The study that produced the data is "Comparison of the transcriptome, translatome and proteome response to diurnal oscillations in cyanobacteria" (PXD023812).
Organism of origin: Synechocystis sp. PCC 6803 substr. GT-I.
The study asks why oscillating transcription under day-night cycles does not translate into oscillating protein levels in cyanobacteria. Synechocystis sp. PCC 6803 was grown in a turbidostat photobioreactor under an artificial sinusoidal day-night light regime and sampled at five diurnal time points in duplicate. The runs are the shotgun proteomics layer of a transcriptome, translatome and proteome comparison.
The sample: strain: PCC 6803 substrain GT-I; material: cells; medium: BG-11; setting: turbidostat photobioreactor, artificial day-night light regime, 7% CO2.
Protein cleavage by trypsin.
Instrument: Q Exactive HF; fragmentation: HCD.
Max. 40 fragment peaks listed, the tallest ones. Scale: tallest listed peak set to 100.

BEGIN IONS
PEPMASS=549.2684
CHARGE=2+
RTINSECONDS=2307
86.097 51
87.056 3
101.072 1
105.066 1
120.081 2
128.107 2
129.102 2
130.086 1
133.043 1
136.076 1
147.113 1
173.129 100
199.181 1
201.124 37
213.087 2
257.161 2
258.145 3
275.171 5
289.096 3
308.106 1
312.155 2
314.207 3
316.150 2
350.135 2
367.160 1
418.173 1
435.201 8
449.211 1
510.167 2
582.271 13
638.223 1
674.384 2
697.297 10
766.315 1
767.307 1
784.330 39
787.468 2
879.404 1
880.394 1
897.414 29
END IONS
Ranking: {"SIISDFC(+57.02)QK": "99%"}
Formula: C47H76N12O16S | Calculated monoisotopic mass: 1096.5223 Da | Error: -0.0 ppm | Explained intensity: 95% | Protein match: CheY subfamily (sll0039, Q55447) | Observed mass: 1096.522 Da
Explained peaks: 147.113 = y1 | 275.171 = y2 | 435.201 = y3 | 582.271 = y4 | 697.297 = y5 | 784.330 = y6 | 897.414 = y7 | 449.211 = y7 2+ | 201.124 = b2 | 314.207 = b3 | 129.102 = y1-H2O | 130.086 = y1-NH3 | 257.161 = y2-H2O | 258.145 = y2-NH3 | 418.173 = y3-NH3 | 766.315 = y6-H2O | 767.307 = y6-NH3 | 879.404 = y7-H2O | 880.394 = y7-NH3 | 173.129 = a2 | 289.096 = internal C(+57.02)Q | 308.106 = internal FC(+57.02) | 316.150 = internal ISD | 350.135 = internal SDF | 510.167 = internal SDFC(+57.02) | 86.097 = L/I immonium | 101.072 = Q immonium | 120.081 = F immonium | 133.043 = C(cam) immonium